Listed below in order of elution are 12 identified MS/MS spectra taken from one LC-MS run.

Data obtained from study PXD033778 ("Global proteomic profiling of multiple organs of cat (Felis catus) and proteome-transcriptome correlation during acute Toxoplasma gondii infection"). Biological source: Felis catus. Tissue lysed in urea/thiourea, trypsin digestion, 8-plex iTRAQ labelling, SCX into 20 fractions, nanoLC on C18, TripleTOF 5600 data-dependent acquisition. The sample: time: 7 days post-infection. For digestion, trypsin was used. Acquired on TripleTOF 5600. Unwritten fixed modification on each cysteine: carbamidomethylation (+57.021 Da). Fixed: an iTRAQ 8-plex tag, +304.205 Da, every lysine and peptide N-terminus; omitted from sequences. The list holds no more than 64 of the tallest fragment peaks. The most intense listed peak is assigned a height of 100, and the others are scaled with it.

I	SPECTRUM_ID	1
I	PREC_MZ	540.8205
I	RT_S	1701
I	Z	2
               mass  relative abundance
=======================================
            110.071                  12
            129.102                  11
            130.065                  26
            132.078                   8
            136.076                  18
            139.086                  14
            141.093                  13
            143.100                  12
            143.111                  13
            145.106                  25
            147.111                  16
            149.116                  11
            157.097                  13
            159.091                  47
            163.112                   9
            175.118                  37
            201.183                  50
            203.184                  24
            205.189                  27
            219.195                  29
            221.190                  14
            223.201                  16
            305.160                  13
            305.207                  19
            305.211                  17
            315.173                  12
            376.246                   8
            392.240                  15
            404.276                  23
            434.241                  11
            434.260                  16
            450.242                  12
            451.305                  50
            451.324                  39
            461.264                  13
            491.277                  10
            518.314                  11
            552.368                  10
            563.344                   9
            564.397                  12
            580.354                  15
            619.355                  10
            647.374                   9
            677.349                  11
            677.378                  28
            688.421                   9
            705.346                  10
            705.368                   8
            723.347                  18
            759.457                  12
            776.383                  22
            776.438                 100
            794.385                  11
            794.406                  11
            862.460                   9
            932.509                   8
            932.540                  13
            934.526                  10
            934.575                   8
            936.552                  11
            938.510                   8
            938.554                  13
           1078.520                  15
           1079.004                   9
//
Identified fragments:
  175.118 y1
  450.242 y4
  677.378 y6
  404.276 b1
  518.314 b2
  688.421 b4
  759.457 b5
  305.160 y2-NH3
  305.211 tag ion
Peptide: VNLGAFR
Assignment confidence: strong
Calculated mass: 1079.6394 Da
Matched intensity: 14%
Organism: Felis catus
Precursor neutral mass: 1079.626 Da

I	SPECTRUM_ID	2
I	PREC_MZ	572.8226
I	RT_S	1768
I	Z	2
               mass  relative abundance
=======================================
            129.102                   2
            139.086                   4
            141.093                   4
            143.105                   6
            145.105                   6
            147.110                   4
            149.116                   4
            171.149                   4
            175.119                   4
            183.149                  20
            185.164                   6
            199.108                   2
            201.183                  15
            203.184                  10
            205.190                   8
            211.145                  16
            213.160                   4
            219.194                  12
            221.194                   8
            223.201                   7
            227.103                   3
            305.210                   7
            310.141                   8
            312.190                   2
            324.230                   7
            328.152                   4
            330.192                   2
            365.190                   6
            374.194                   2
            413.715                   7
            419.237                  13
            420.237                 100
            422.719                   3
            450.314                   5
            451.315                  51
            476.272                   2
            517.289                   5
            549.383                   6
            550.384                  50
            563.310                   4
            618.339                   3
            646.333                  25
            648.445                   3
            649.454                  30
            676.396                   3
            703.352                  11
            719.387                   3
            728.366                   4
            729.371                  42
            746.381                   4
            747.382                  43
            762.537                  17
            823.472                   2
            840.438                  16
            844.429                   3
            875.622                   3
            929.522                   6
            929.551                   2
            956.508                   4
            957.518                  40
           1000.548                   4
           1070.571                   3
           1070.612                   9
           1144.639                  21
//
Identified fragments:
  175.119 y1
  476.272 b2
  563.310 b3
  676.396 b4
  823.472 b5
  1144.639 p
Peptide: GNSLFFR
Assignment confidence: strong
Calculated mass: 1143.6343 Da
Matched intensity: 5%
Organism: Felis catus
Precursor neutral mass: 1143.631 Da

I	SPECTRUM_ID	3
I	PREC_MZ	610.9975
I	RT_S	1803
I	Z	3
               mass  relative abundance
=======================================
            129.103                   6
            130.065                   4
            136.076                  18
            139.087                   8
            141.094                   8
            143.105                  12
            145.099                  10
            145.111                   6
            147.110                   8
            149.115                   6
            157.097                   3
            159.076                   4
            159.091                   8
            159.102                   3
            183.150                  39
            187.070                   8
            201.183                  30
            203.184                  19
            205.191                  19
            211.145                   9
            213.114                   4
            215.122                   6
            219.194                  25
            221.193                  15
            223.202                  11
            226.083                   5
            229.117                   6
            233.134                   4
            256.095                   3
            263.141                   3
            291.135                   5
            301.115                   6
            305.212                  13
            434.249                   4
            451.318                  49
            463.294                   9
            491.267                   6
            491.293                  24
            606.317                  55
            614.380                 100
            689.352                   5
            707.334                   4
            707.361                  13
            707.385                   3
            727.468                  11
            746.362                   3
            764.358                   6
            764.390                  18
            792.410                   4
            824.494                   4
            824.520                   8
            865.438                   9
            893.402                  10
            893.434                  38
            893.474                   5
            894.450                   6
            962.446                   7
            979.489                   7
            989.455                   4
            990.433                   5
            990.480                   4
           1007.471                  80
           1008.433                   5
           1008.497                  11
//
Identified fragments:
  451.318 y1
  614.380 y2
  727.468 y3
  824.520 y4
  491.293 b1
  606.317 b2
  707.361 b3
  764.390 b4
  893.434 b5
  1007.471 b6
  689.352 b3-H2O
  989.455 b6-H2O
  463.294 a1
  865.438 a5
  159.076 TG internal
  183.150 PI-CO internal
  187.070 GE internal
  211.145 PI internal
  301.115 GEN internal
  136.076 Y immonium
  159.091 W immonium
  305.212 tag ion
Peptide: WDTGENPIYK
Assignment confidence: very strong
Calculated mass: 1829.9773 Da
Matched intensity: 62%
Organism: Felis catus
Precursor neutral mass: 1829.971 Da

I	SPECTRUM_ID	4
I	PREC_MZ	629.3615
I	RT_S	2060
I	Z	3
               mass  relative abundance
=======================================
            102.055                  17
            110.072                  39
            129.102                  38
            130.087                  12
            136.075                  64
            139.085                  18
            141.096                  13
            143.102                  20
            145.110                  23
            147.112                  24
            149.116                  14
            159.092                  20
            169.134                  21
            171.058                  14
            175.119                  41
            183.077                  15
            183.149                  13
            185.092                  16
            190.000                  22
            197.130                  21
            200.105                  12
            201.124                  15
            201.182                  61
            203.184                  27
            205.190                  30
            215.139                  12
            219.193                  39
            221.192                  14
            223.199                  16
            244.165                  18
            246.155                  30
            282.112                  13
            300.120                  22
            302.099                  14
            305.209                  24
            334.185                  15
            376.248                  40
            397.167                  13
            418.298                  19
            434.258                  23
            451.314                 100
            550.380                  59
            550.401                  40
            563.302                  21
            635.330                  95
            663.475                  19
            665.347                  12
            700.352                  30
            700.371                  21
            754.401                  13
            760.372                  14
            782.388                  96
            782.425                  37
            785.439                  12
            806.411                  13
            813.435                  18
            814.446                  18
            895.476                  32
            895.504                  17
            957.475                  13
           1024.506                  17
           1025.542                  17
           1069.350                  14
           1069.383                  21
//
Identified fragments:
  451.314 y1
  550.380 y2
  663.475 y3
  376.248 b1
  635.330 b4
  782.388 b5
  895.476 b6
  1024.506 b7
  754.401 a5
  102.055 E immonium
  305.209 tag ion
Peptide: ASGDFLEAQIVK
Assignment confidence: very strong
Calculated mass: 1885.0770 Da
Matched intensity: 31%
Organism: Felis catus
Precursor neutral mass: 1885.063 Da

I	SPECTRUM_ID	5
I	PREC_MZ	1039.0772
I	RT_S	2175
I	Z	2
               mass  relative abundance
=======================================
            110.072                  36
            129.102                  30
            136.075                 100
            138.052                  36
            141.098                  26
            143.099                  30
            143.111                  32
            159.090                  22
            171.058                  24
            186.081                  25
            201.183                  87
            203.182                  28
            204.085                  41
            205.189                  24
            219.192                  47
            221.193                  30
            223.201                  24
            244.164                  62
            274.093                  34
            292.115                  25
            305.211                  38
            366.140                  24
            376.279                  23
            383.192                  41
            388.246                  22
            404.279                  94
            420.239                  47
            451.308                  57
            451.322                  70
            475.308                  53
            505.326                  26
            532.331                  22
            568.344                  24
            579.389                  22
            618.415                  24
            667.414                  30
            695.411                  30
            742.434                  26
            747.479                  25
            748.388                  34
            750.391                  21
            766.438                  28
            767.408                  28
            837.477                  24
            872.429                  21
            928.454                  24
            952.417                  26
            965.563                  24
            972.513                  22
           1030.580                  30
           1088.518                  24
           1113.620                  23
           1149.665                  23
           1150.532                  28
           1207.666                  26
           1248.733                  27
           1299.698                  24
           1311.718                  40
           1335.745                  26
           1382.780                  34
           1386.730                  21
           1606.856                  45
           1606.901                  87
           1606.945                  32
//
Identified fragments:
  451.322 y1
  742.434 y3
  1311.718 y8
  1382.780 y9
  404.279 b1
  532.331 b3
  695.411 b4
  766.438 b5
  837.477 b6
  1207.666 b9
  1335.745 b10
  376.279 a1
  1030.580 p-NH3 2+
  136.075 Y immonium
  305.211 tag ion
Peptide: VAGYAAQLEQYQK
Assignment confidence: very strong
Calculated mass: 2076.1465 Da
Matched intensity: 28%
Organism: Felis catus
Precursor neutral mass: 2076.140 Da

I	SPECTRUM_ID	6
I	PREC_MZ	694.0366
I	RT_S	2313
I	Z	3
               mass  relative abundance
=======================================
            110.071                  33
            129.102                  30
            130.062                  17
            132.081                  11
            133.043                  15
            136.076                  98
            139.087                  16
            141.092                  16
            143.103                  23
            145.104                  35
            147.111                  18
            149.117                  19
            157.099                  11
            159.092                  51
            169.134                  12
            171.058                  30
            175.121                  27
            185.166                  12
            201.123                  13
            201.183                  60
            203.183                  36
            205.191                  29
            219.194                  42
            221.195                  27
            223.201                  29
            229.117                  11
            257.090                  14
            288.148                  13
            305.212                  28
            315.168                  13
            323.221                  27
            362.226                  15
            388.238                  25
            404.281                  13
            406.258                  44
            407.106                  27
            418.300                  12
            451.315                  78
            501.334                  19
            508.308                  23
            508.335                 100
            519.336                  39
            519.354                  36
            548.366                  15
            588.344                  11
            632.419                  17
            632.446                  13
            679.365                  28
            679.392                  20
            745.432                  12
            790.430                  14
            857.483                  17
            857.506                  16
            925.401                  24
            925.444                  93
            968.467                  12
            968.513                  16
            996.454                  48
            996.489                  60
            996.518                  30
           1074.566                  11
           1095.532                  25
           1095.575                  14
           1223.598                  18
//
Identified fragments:
  451.315 y1
  508.335 y2
  857.483 y4
  406.258 b1
  519.336 b2
  679.365 b3
  925.444 b5
  996.489 b6
  1095.532 b7
  1223.598 b8
  968.513 y5-NH3
  501.334 b2-H2O
  407.106 CMD internal
  133.043 C(cam) immonium
  136.076 Y immonium
  159.092 W immonium
  305.212 tag ion
Peptide: TICMDAVQYWGK
Assignment confidence: strong
Calculated mass: 2079.0743 Da
Matched intensity: 43%
Organism: Felis catus
Precursor neutral mass: 2079.088 Da

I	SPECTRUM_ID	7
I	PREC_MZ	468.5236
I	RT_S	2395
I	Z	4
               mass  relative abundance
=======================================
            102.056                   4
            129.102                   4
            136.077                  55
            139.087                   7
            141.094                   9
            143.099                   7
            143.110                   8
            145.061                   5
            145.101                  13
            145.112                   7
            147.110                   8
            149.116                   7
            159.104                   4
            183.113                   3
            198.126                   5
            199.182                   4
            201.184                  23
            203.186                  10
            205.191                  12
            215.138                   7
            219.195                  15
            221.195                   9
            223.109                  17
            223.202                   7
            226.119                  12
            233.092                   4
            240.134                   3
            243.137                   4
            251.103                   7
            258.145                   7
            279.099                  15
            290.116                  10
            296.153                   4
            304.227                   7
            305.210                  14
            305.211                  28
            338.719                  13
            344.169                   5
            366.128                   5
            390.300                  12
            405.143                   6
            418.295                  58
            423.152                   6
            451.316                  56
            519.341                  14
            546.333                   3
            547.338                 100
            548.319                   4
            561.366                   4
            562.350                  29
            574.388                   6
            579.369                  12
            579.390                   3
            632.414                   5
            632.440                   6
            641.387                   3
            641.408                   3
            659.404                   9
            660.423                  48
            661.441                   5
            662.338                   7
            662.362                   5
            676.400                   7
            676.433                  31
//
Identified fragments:
  451.316 y1
  579.369 y2
  676.433 y3
  338.719 y3 2+
  418.295 b1
  547.338 b2
  660.423 b3
  561.366 y2-H2O
  562.350 y2-NH3
  659.404 y3-NH3
  390.300 a1
  519.341 a2
  145.061 GS internal
  223.109 SY-CO internal
  226.119 PQ internal
  233.092 SY-H2O internal
  240.134 LGS-H2O internal
  251.103 SY internal
  258.145 LGS internal
  279.099 YD internal
  366.128 SYD internal
  423.152 GSYD internal
  102.056 E immonium
  136.077 Y immonium
  305.211 tag ion
Peptide: IELLGSYDPQK
Assignment confidence: very strong
Calculated mass: 1870.0661 Da
Matched intensity: 66%
Precursor neutral mass: 1870.065 Da

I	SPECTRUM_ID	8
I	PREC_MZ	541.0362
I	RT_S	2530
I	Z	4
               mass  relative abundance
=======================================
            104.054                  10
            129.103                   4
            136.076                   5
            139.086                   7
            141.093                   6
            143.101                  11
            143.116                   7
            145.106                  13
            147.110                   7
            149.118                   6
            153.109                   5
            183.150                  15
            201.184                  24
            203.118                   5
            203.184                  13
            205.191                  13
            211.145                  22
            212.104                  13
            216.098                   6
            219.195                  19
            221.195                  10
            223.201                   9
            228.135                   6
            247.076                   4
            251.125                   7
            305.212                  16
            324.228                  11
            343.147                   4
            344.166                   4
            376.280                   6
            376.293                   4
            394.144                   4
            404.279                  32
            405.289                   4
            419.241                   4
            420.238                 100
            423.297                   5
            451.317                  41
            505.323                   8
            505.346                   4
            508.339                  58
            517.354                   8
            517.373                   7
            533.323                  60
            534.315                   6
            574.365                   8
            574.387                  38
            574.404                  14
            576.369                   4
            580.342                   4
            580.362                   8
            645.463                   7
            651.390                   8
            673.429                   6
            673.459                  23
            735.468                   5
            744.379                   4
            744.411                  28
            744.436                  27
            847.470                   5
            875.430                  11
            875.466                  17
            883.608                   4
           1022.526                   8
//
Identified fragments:
  451.317 y1
  508.339 y2
  735.468 y5
  420.238 b1
  533.323 b2
  744.411 b4
  875.466 b5
  1022.526 b6
  505.323 a2
  216.098 SAG internal
  228.135 GGL internal
  394.144 FMD internal
  104.054 M immonium
  305.212 tag ion
Peptide: DIPNMFMDSAGGLGK
Assignment confidence: very strong
Calculated mass: 2160.1169 Da
Matched intensity: 43%
Organism: Felis catus
Precursor neutral mass: 2160.116 Da

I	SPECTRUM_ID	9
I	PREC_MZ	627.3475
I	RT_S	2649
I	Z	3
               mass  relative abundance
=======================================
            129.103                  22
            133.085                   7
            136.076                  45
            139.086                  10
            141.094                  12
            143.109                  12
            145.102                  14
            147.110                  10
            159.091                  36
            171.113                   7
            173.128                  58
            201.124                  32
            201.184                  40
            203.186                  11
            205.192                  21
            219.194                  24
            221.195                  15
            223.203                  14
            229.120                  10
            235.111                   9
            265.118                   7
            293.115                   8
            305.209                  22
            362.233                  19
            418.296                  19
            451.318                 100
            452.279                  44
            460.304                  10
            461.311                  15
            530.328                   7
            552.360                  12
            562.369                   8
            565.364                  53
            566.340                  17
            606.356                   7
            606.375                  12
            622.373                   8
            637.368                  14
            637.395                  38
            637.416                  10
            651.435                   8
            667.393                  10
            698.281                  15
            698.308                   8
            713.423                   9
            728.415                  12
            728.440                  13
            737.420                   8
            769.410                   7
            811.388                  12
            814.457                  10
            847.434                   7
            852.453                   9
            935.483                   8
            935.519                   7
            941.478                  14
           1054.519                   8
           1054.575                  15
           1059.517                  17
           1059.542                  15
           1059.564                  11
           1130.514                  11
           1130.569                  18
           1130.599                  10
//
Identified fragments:
  451.318 y1
  637.395 y2
  452.279 b1
  565.364 b2
  728.440 b3
  1059.542 b6
  1130.569 b7
  136.076 Y immonium
  159.091 W immonium
Peptide: FIYESDALWK
Assignment confidence: very strong
Calculated mass: 1879.0341 Da
Matched intensity: 33%
Organism: Felis catus
Precursor neutral mass: 1879.021 Da

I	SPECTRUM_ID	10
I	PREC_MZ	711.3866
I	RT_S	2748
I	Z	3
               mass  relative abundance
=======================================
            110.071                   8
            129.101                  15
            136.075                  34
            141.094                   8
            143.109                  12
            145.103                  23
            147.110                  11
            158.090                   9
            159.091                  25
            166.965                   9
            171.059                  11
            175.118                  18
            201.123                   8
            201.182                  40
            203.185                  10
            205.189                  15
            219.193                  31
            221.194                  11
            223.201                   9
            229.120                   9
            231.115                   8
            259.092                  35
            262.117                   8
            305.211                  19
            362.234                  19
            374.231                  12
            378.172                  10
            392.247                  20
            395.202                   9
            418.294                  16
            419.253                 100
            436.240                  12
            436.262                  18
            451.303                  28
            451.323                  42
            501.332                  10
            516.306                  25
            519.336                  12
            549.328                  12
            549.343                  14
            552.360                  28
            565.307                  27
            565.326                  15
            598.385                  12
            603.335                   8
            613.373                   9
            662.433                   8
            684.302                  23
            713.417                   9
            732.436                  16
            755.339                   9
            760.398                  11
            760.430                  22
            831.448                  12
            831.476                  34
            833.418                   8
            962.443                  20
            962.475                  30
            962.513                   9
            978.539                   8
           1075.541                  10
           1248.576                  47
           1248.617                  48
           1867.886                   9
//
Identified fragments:
  451.323 y1
  552.360 y2
  392.247 b1
  603.335 b3
  833.418 b5
  962.475 b6
  1075.541 b7
  305.211 tag ion
Peptide: SPNTEEIFNMLTK
Assignment confidence: strong
Calculated mass: 2131.1445 Da
Matched intensity: 14%
Organism: Felis catus
Precursor neutral mass: 2131.138 Da

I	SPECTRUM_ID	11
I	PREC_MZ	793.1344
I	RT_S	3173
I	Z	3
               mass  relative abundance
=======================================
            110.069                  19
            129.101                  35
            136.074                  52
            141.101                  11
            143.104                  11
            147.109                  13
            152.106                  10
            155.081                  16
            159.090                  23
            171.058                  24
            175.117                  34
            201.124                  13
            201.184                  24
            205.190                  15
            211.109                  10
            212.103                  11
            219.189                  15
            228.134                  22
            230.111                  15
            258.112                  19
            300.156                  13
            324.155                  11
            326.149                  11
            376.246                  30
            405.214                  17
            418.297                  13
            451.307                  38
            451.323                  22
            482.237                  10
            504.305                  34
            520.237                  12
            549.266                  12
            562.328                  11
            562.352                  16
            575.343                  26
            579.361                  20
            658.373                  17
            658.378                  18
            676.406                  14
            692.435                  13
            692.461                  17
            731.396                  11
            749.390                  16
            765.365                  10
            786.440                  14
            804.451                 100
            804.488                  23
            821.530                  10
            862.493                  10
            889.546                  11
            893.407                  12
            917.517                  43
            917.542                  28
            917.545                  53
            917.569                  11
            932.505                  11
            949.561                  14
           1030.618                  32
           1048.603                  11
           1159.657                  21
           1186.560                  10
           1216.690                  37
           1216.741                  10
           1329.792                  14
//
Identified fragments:
  451.323 y1
  692.461 y3
  949.561 y5
  376.246 b1
  504.305 b2
  575.343 b3
  676.406 b4
  804.451 b5
  917.542 b6
  1030.618 b7
  1159.657 b8
  1216.690 b9
  1329.792 b10
  562.352 y2-NH3
  804.488 y4-NH3
  658.378 b4-H2O
  786.440 b5-H2O
  889.546 a6
  300.156 LEG internal
Peptide: AQATQLLEGLVQELQK
Assignment confidence: very strong
Calculated mass: 2376.3838 Da
Matched intensity: 38%
Organism: Felis catus
Precursor neutral mass: 2376.381 Da

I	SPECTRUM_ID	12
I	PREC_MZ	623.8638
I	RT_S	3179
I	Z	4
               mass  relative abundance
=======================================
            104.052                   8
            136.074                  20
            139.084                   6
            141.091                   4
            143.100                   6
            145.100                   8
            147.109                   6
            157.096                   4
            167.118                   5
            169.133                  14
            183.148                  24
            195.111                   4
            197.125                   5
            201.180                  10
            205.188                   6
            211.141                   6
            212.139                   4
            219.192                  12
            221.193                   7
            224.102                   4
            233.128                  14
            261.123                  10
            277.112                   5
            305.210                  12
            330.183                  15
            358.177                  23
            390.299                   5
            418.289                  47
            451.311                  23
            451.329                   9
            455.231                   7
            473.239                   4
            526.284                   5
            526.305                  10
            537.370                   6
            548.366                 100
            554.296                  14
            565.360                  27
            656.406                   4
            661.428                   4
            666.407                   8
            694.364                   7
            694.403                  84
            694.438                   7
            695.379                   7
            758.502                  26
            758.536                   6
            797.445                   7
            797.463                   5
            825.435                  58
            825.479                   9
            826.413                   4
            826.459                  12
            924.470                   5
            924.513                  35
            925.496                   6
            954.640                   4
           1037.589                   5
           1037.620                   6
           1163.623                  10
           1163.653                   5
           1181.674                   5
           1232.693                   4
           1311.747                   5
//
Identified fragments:
  451.311 y1
  548.366 y2
  758.502 y4
  954.640 y6
  656.406 y9 2+
  418.289 b1
  565.360 b2
  694.403 b3
  825.435 b4
  924.513 b5
  1037.589 b6
  1181.674 b8
  825.479 y13-H2O 2+
  1163.653 b8-H2O
  390.299 a1
  537.370 a2
  666.407 a3
  797.445 a4
  167.118 PP-CO internal
  169.133 PV-CO internal
  183.148 PL-CO internal
  195.111 PP internal
  197.125 PV internal
  211.141 PL internal
  233.128 PY-CO internal
  261.123 PY internal
  473.239 EMVL internal
  554.296 PPYPV internal
  104.052 M immonium
  136.074 Y immonium
  305.210 tag ion
Peptide: LFEMVLGSPPYPVPLPK
Assignment confidence: very strong
Calculated mass: 2491.4374 Da
Matched intensity: 72%
Organism: Felis catus
Precursor neutral mass: 2491.426 Da